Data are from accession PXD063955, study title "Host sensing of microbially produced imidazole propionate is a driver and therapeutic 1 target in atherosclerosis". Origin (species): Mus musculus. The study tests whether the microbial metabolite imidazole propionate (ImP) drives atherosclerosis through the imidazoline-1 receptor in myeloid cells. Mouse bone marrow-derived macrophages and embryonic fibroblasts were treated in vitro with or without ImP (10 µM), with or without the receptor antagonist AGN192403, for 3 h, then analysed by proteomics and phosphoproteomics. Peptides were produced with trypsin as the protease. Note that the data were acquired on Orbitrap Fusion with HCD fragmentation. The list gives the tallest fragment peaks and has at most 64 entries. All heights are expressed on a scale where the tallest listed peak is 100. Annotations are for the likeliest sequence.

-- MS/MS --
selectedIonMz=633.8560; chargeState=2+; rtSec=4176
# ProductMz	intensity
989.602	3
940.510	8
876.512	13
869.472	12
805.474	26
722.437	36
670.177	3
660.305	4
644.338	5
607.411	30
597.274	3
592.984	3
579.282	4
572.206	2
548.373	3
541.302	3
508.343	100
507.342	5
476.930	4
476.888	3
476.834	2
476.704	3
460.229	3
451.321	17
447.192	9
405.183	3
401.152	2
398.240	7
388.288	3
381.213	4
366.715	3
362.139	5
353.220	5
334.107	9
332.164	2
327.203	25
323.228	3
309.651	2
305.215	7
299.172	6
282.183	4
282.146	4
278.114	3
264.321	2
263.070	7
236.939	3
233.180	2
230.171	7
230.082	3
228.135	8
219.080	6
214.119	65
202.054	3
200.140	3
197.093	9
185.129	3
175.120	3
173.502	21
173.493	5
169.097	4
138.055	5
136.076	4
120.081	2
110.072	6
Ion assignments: 185.129 int. LA, 197.093 b2-NH3, 200.140 int. NL-CO, 214.119 b2, 219.080 int. AM[Oxidation], 228.135 int. NL, 263.070 int. M[Oxidation]D, 299.172 int. NLA, 305.215 tag ion, 327.203 b3, 332.164 int. LAM[Oxidation], 334.107 int. AM[Oxidation]D, 362.139 int. M[Oxidation]DV, 381.213 b4-NH3, 398.240 b4, 447.192 int. LAM[Oxidation]D, 451.321 y1, 508.343 y2, 607.411 y3, 660.305 b6, 722.437 y4, 805.474 y5-CH4SO, 869.472 y5, 876.512 y6-CH4SO, 940.510 y6, 989.602 y7-CH4SO
Top hit: VNLAM[Oxidation]DVGK[TMTpro] (99%)
Modified residues: oxidation on M5 and a TMTpro tag on K9
Chemical formula: C48[13C]7H96N12[15N]2O17S
Explained intensity: 74%
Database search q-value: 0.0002
Species: Mus musculus
Observed mass: 1265.697 Da